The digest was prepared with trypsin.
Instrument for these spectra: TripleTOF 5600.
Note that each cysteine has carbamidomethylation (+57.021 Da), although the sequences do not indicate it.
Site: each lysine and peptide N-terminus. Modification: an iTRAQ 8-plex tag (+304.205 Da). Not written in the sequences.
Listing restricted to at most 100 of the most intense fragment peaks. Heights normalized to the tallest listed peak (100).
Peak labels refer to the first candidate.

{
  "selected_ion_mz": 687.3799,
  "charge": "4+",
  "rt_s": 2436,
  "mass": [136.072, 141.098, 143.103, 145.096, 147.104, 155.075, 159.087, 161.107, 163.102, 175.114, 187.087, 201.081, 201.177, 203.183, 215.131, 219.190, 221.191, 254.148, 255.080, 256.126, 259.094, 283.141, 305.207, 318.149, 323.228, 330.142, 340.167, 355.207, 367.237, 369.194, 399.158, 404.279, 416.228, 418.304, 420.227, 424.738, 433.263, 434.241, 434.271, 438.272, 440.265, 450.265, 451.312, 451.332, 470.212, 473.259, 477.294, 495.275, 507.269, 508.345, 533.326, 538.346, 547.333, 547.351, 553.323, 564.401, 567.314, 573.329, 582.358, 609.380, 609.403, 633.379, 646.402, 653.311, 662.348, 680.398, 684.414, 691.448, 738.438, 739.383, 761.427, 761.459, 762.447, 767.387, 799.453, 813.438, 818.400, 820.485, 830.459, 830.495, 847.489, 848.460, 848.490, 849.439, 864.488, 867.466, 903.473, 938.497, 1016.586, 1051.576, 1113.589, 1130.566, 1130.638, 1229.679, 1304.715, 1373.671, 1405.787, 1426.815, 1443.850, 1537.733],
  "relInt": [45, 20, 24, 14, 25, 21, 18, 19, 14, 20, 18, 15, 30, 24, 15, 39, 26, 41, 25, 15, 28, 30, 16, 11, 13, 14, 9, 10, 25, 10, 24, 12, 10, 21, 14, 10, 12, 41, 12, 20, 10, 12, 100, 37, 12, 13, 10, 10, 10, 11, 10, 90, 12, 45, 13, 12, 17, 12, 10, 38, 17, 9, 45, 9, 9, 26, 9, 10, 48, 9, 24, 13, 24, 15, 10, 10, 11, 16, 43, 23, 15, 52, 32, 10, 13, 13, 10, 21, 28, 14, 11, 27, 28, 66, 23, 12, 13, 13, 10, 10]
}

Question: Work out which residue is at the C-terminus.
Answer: Lysine (K).

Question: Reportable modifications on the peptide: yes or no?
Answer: Modifications to report: none.

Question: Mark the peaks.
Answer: y1 +K at 451.312, y2 +S at 538.346, y3 +A at 609.380, y4 +E at 738.438, y5 +E at 867.466, y5^2 at 434.241, y6 +A at 938.497, y7 +L at 1051.576, y10 +PGV at 1304.715, y11 +T at 1405.787, b2 +EL at 547.333, b3 +V at 646.402, b5 +NS at 847.489, y5-H2O at 849.439, y8-NH3^2 at 567.314, b5-NH3 at 830.459, internal-PGV at 254.148, internal-SPA at 256.126

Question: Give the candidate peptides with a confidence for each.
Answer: ELVNSPANVLTPGVLAEEASK - 0.99